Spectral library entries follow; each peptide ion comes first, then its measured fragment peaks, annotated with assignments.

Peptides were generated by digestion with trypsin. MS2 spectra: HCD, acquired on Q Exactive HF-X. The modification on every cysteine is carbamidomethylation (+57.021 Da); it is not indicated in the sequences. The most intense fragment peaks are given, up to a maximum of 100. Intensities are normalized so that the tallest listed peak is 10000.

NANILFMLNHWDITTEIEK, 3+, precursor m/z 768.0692
<pre>
	186.090 : 10000 b(2)+
	325.154 : 7656
	158.094 : 6611 a(2)+
	945.492 : 6421 y(15)++
	1093.660 : 6206
	888.943 : 6177 y(14)++
	185.167 : 5259
	1206.634 : 4104
	300.131 : 3645 b(3)+
	230.116 : 3477
	129.104 : 3462 y(1)-H2O+
	200.143 : 3374
	758.454 : 3284
	213.162 : 3237
	147.115 : 3147 y(1)+
	301.193 : 3052
	953.449 : 3030
	815.408 : 2866 y(13)++
	572.353 : 2695
	120.082 : 2568 imm(F)
	1059.063 : 2510 y(17)++
	228.139 : 2410
	300.954 : 2386
	261.161 : 2363
	1321.714 : 2343
	1092.658 : 2296
	268.133 : 2249
	240.137 : 2164
	141.067 : 2130
	1149.616 : 2091
	1022.573 : 2080
	413.216 : 2073 b(4)+
	257.164 : 2039
	750.412 : 1924
	1134.587 : 1881 y(9)+
	719.421 : 1821
	1024.485 : 1807
	368.198 : 1794
	276.159 : 1722 y(2)+
	1135.628 : 1674
	986.596 : 1615
	948.495 : 1611 y(8)+
	720.406 : 1589
	1249.740 : 1581
	283.108 : 1562 b(3)-NH3+
	1099.557 : 1561
	173.094 : 1549
	887.525 : 1471
	780.438 : 1453
	341.225 : 1409 internal-NIL
	1002.531 : 1407 y(16)++ isotope
	130.088 : 1395 y(1)-NH3+
	1137.569 : 1381
	603.816 : 1365
	1271.628 : 1360 y(10)+
	833.483 : 1320 y(7)+
	201.127 : 1306
	133.088 : 1300
	985.600 : 1270
	104.055 : 1261 imm(M)
	1150.602 : 1255 b(10)-H2O+
	169.063 : 1254 b(2)-NH3+
	774.451 : 1252
	285.159 : 1225
	693.850 : 1219
	300.910 : 1214
	175.121 : 1196
	779.439 : 1185
	893.526 : 1173
	258.113 : 1170
	258.148 : 1160 y(2)-H2O+
	573.348 : 1154
	145.099 : 1135
	886.518 : 1135
	329.187 : 1084
	1002.031 : 1030 y(16)++
	183.151 : 1011
	521.313 : 1010
	636.319 : 1002 y(10)++
	418.939 : 992
	392.203 : 988 internal-LFM
	199.183 : 981
	399.230 : 970
	773.442 : 967
	575.308 : 963
	102.057 : 958 imm(E)
	136.077 : 932
	215.142 : 929
	243.137 : 928
	749.894 : 903 y(12)++
	113.073 : 897
	389.244 : 895 y(3)+
	619.332 : 886 y(5)+
	371.194 : 870
	272.138 : 867 a(3)+
	227.178 : 862
	343.203 : 848
	215.105 : 839
	1385.684 : 833 y(11)+
	668.310 : 833
</pre>
Confidence in the match: 99%